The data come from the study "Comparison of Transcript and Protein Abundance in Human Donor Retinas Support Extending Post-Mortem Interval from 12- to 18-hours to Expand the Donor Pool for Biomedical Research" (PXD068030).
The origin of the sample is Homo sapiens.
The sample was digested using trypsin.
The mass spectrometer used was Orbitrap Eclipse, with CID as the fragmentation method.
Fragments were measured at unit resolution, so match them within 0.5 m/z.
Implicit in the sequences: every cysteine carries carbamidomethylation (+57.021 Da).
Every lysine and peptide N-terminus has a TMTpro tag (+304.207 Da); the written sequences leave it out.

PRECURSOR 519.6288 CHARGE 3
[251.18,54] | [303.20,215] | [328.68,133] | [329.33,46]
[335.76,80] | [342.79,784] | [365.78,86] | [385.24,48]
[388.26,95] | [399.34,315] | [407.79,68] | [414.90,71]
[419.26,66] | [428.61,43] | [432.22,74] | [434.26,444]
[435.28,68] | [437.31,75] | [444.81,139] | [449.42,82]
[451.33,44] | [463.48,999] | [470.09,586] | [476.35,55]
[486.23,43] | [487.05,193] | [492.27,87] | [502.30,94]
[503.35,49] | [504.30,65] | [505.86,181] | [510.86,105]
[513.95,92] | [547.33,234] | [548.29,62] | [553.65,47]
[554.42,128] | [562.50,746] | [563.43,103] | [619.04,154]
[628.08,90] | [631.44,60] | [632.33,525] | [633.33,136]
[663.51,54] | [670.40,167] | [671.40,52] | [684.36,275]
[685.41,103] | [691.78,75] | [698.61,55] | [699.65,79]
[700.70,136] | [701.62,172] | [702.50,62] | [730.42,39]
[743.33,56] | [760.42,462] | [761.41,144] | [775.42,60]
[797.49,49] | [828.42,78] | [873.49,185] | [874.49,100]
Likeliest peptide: ELHLQISEAGR (0.99)
Modified residues: only the fixed ones | Formula: C61[13C]7H114N18[15N]2O21 | Monoisotopic mass: 1555.8643 Da | Precursor mass error: +0.2 ppm | Explained intensity: 66% | Bond coverage: 8 of 10 | Organism: Homo sapiens | Precursor neutral mass: 1555.865 Da | Order taken from the database: I6-S7, G10-R11
Ion assignments:
303.20 y(3)
342.79 b(3)++
399.34 b(4)++
432.22 y(4)
434.26 b(1)
435.28 b(1) M+1
437.31 y(8)++
463.48 b(5)++
505.86 y(9)++
510.86 b(6)-H2O++
513.95 precursor-H2O+++
547.33 b(2)
548.29 b(2) M+1
562.50 y(10)++
619.04 b(8)-H2O++
628.08 b(8)++
632.33 y(6)
633.33 y(6) M+1
663.51 b(9)++
684.36 b(3)
685.41 b(3) M+1
743.33 y(7)-NH3
760.42 y(7)
761.41 y(7) M+1
797.49 b(4)
873.49 y(8)
874.49 y(8) M+1